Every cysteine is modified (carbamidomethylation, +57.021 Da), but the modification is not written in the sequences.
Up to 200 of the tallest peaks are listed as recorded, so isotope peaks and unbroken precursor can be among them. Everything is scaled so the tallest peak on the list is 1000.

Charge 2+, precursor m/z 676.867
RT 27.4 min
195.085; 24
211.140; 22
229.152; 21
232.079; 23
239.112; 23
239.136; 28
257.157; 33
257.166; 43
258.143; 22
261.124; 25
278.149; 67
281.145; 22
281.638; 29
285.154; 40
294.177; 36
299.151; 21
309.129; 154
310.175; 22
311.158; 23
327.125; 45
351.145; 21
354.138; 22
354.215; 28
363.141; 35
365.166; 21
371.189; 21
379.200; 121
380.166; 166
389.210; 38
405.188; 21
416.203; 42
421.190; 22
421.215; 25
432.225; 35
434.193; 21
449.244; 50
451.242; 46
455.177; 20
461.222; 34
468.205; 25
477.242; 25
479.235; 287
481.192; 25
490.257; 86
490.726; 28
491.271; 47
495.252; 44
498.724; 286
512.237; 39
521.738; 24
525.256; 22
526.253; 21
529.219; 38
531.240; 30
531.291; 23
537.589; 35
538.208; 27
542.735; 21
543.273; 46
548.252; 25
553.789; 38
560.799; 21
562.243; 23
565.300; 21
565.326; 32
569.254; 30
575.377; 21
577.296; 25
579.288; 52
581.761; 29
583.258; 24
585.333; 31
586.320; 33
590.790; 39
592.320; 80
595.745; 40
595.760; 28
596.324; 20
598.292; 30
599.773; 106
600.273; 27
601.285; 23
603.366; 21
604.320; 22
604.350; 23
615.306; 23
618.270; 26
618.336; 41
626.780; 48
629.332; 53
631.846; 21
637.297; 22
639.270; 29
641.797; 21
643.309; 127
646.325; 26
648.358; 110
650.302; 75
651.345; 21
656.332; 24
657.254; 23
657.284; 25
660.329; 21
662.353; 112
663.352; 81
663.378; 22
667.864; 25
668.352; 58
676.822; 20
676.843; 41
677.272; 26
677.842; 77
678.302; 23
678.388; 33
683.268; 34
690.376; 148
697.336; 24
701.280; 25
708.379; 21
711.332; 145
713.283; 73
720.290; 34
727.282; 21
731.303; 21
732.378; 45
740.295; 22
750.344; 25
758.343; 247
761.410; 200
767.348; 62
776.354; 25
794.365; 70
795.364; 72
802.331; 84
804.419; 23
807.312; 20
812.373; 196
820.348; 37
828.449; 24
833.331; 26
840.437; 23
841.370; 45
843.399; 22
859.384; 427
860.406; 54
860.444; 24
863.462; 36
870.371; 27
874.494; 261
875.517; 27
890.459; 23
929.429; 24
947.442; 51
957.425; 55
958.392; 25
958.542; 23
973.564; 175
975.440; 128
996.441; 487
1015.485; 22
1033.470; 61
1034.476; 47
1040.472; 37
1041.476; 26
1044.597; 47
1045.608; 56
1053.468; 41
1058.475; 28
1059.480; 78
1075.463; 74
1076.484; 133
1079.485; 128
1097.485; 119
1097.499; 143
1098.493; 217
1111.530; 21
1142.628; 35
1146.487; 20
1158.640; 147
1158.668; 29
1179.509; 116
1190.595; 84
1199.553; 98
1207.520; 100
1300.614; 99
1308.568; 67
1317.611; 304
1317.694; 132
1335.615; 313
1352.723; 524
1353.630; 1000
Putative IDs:
1) GHNAVLASLTNQK 99%
Molecular formula: C57H97N19O19
Theoretical neutral mass: 1351.7208 Da
Neutral mass: 1351.719 Da
Order not shown by the fragments: S8-L9, N11-K13
Annotated peaks:
- 389.210: y3
- 490.257: y4
- 690.376: y6
- 761.410: y7
- 874.494: y8
- 973.564: y9
- 1044.597: y10
- 1158.640: y11
- 648.358: y12^2+
- 195.085: b2
- 309.129: b3
- 380.166: b4
- 479.235: b5
- 592.320: b6
- 863.462: b9
- 257.157: y2-H2O
- 258.143: y2-NH3
- 585.333: y5-H2O
- 586.320: y5-NH3
- 363.141: b4-NH3
- 461.222: b5-H2O
- 646.325: b7-NH3
- 732.378: b8-H2O
- 451.242: a5
- 667.864: p-H2O^2+
- 668.352: p-NH3^2+
- 1352.723: p
- 285.154: internal NAV
- 1045.608: y10 M+1

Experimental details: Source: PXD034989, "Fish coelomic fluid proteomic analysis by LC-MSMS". The digesting enzyme was trypsin. Which instrument? timsTOF Pro.